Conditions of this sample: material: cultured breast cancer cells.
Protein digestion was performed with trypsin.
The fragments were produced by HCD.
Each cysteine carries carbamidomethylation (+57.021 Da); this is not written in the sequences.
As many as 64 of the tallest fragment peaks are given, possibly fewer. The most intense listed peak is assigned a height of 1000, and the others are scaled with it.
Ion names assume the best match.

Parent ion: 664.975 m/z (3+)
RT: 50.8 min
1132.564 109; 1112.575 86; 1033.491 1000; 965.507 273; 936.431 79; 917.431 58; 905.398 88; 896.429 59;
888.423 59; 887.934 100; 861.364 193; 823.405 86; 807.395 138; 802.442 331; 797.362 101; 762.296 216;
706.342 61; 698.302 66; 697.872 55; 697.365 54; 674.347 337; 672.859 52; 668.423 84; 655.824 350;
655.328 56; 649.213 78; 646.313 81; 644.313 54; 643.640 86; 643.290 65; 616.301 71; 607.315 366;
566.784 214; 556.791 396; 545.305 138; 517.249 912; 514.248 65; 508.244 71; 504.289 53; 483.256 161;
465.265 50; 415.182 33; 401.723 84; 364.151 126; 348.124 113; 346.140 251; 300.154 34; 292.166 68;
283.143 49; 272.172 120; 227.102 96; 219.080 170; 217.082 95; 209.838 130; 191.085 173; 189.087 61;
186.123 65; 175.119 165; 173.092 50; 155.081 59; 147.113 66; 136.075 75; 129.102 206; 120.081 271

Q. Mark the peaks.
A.
129.102: y1-H2O
147.113: y1
155.081: b2-CH4SO
189.087: internal TS
191.085: a2
219.080: b2
227.102: internal PE
348.124: b3
415.182: internal GDEL
504.289: y4
508.244: y9-H2O(2+)
517.249: y9(2+)
566.784: y10(2+)
607.315: y11-H2O(2+)
649.213: b6
672.859: y12(2+)
698.302: b7-CH4SO
706.342: y6
762.296: b7
797.362: b8-CH4SO
807.395: y7
823.405: y15(2+)
861.364: b8
887.934: y16(2+)
936.431: y8
1033.491: y9
1132.564: y10

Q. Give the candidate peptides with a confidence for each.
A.
#1 M[Oxidation]AEGDELVVPETSDNSRK	99%
Further peaks fit a co-eluting peptide: DTFYKEQLER [z=2] - y1 175.119, b2 217.082, b3 364.151, y4 545.305, y5 674.347, y6 802.442, y7 965.507, y8 1112.575